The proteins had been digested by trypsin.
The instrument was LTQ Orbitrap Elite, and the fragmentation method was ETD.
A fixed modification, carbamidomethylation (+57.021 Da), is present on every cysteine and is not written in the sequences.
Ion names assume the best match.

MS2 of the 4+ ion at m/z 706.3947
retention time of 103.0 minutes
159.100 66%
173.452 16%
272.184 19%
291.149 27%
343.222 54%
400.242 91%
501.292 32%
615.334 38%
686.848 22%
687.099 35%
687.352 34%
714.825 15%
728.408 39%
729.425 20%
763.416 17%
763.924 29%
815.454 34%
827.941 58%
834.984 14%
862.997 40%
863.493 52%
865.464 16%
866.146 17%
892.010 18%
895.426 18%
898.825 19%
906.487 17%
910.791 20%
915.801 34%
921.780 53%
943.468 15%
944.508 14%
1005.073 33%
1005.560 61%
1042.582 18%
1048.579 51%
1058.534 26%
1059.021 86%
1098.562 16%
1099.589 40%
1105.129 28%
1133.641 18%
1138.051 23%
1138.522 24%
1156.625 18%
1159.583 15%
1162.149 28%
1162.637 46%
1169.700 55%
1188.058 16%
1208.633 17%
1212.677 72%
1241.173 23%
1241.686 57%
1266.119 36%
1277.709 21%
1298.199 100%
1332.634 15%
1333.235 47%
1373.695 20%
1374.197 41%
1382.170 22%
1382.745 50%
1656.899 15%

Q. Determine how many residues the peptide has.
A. 28 residues in total.

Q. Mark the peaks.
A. 159.100 [z1]; 272.184 [z2]; 343.222 [z3]; 400.242 [z4]; 501.292 [z5]; 615.334 [z7]; 728.408 [z8]; 729.425 [z8+H]; 763.416 [z16^2+]; 763.924 [z16^2+ 13C]; 815.454 [z9]; 827.941 [z17^2+]; 862.997 [c16^2+]; 863.493 [c16^2+ 13C]; 865.464 [z26^3+]; 1005.073 [c19^2+]; 1042.582 [z11]; 1048.579 [c20^2+]; 1099.589 [z12]; 1105.129 [c21^2+]; 1133.641 [c22^2+]; 1156.625 [z13]; 1162.149 [c23^2+]; 1169.700 [c11]; 1212.677 [c24^2+]; 1241.173 [c25^2+]; 1333.235 [c27^2+]

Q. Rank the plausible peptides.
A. LVLGDNSLAIRENRVGGVQSLGGTGALR
Chance of being right: 0.99

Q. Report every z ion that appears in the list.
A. z1, z2, z3, z4, z5, z7, z8, z9, z11, z12, z13, z16, z17 and z26.

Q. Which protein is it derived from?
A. Aspartate aminotransferase, cytoplasmic (Got1, P05201), residues 87 to 114.

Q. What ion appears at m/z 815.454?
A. Peak m/z 815.454 -> z9: the last 9 residues (SLGGTGALR), charge 1+.

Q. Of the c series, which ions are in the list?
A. c11, c16, c19, c20, c21, c22, c23, c24, c25 and c27.